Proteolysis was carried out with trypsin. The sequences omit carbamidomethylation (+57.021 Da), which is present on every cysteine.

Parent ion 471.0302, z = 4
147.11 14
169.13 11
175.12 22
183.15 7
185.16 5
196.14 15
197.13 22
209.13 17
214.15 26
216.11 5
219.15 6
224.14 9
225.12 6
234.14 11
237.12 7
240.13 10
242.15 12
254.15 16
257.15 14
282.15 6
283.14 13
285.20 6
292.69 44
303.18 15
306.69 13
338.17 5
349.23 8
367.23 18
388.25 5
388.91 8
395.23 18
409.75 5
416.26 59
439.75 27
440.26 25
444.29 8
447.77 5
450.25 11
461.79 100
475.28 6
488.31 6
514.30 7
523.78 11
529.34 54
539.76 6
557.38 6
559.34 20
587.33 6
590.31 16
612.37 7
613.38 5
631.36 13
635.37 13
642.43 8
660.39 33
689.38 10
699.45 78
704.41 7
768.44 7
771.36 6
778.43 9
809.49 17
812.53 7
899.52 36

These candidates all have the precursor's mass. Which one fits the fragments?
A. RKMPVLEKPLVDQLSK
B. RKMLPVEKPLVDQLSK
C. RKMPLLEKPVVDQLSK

It is A, RKMPVLEKPLVDQLSK.

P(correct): 99%
Interpreted peaks: {"147.11": "y1", "234.14": "y2", "475.28": "y4", "590.31": "y5", "689.38": "y6", "899.52": "y8", "635.37": "y11++", "285.20": "b2", "257.15": "b4++", "612.37": "b5", "306.69": "b5++", "388.25": "a3"}